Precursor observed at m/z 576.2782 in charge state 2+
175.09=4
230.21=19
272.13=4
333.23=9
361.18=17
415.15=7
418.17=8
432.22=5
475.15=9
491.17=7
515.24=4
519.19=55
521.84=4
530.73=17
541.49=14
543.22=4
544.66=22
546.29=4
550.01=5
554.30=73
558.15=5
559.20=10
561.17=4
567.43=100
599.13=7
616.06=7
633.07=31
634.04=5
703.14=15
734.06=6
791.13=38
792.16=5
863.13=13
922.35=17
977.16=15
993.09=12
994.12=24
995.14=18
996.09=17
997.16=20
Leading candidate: [TMT6plex]-MGTPSC[Carbamidomethyl]NR
Confidence: 0.99
Explained intensity: 51%
Bond coverage: 6 of 7
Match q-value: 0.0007
From protein: DnaJ homolog subfamily B member 12 (Dnajb12, Q9QYI4)
Protein positions: 359-366
Residues whose order the peaks leave open: P4-S5
Ions assigned:
  175.09 y1
  272.13 y2-NH3
  333.23 a1
  361.18 b1
  418.17 b2
  491.17 a3
  519.19 b3
  567.43 prec-H2O 2+
  599.13 b4-NH3
  633.07 y5
  634.04 y5 isotope
  703.14 b5
  734.06 y6
  791.13 y7
  792.16 y7 isotope
  863.13 b6
  977.16 b7

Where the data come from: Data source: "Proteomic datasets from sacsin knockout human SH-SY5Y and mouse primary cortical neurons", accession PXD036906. This sample is of Mus musculus origin. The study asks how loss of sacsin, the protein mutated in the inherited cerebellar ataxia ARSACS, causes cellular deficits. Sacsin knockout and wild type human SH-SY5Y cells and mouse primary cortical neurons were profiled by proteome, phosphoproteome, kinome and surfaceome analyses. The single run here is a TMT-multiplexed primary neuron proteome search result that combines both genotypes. Digest: trypsin. Fragmentation was done with CID. Expect fragment mass errors of up to 0.5 m/z.